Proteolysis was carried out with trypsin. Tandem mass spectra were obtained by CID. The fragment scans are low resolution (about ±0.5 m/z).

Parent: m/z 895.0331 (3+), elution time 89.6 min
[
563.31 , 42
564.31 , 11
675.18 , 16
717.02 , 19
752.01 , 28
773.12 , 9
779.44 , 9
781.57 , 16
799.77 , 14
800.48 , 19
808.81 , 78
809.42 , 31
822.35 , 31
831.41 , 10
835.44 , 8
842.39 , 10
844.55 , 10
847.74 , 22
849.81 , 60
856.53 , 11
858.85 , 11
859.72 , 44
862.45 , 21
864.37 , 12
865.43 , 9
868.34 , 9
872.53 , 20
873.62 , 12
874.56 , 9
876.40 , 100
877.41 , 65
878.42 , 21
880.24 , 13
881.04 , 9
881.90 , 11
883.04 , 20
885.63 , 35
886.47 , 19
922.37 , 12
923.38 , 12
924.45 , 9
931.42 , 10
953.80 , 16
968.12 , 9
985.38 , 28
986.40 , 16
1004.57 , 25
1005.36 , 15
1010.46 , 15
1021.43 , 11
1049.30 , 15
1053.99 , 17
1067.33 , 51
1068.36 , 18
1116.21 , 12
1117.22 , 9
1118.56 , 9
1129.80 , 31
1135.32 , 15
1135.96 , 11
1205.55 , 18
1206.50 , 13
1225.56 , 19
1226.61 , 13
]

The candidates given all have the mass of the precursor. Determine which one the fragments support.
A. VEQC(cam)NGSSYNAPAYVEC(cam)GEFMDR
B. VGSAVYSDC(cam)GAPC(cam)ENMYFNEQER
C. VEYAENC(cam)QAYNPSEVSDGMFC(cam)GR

Chosen: B (VGSAVYSDC(cam)GAPC(cam)ENMYFNEQER).

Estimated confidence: secure
Labelled peaks: 675.18 is y5; 822.35 is y6; 985.38 is y7; 808.81 is y12++; 844.55 is y13++; 1010.46 is y16++; 1053.99 is y17++; 1135.32 is y18++; 779.44 is b8; 1067.33 is b11; 849.81 is b16++; 931.42 is b17++; 986.40 is y7 13C; 1068.36 is b11 13C